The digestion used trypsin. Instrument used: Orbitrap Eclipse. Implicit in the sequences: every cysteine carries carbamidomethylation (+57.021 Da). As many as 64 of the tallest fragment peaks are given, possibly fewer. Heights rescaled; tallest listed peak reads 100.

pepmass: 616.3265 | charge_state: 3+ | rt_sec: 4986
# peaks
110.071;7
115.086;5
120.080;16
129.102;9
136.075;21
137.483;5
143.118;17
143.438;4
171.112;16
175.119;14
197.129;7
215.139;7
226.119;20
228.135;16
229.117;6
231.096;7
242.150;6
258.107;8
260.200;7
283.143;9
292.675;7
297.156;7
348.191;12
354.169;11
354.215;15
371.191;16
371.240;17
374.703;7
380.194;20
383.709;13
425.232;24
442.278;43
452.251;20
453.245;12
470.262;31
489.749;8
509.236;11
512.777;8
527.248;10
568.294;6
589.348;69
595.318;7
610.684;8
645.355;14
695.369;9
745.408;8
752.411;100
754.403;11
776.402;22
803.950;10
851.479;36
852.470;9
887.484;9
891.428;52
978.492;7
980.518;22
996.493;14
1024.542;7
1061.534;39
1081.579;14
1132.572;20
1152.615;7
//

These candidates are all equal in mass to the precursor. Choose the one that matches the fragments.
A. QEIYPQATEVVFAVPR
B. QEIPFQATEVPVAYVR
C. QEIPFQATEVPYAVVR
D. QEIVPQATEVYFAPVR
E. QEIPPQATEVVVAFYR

Answer: D

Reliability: firm
Assignments: 752.411 y6, 589.348 y5, 442.278 y4, 851.479 y7, 470.262 b4, 980.518 y8, 136.075 immonium Y, 452.251 b4-H2O, 226.119 internal-PQ, 371.240 y3, 120.080 immonium F, 371.191 b3, 354.215 y3-NH3, 175.119 y1, 996.493 b9, 1081.579 y9, 354.169 b3-NH3, 527.248 internal-PQATE, 695.369 b6, 258.107 b2, 978.492 b9-H2O, 297.156 internal-PQA, 1152.615 y10, 231.096 internal-TE, 197.129 internal-VP, 568.294 y10-NH3++, 229.117 internal-EV